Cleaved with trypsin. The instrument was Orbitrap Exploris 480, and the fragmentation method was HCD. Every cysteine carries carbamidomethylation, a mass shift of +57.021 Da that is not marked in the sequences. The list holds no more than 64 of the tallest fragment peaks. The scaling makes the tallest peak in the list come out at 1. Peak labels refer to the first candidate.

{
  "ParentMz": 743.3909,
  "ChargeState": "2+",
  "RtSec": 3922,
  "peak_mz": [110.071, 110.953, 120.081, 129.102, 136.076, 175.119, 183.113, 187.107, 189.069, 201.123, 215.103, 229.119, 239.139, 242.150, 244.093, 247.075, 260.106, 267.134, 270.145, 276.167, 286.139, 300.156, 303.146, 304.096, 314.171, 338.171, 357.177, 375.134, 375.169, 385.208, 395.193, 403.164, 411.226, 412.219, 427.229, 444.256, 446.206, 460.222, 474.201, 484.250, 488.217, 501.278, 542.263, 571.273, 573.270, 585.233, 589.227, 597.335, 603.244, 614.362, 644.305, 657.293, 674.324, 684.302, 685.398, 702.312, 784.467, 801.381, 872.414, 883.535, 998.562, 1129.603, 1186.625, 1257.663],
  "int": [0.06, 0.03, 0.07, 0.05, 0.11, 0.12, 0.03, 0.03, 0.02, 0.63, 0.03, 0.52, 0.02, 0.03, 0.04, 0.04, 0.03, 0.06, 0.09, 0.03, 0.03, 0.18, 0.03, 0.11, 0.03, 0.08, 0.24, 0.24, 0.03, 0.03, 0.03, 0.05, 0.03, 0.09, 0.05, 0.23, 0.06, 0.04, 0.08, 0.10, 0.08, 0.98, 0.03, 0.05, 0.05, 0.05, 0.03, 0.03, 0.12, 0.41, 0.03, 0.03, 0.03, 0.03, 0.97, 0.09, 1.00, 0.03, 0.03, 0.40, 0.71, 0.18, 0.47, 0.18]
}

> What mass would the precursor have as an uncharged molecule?
1484.767 Da, calculated as (m/z − 1.00728) × 2.

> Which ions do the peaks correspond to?
175.119 y1 | 276.167 y2 | 444.256 y4 | 501.278 y5 | 614.362 y6 | 685.398 y7 | 784.467 y8 | 883.535 y9 | 998.562 y10 | 1129.603 y11 | 1186.625 y12 | 1257.663 y13 | 229.119 b2 | 300.156 b3 | 357.177 b4 | 488.217 b5 | 603.244 b6 | 702.312 b7 | 801.381 b8 | 872.414 b9 | 427.229 y4-17 | 484.250 y5-17 | 597.335 y6-17 | 585.233 b6-18 | 684.302 b7-18 | 201.123 a2 | 460.222 a5 | 187.107 internal DV-28 | 189.069 internal GM | 215.103 internal DV | 242.150 internal LAG | 247.075 internal MD | 260.106 internal AGM | 270.145 internal PAT | 304.096 internal GMD | 314.171 internal DVV | 375.134 internal AGMD | 385.208 internal DVVA | 403.164 internal GMDV

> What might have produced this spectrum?
DLAGMDVVAIGPATR
Probability correct: 0.99

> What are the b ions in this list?
b2, b3, b4, b5, b6, b7, b8 and b9.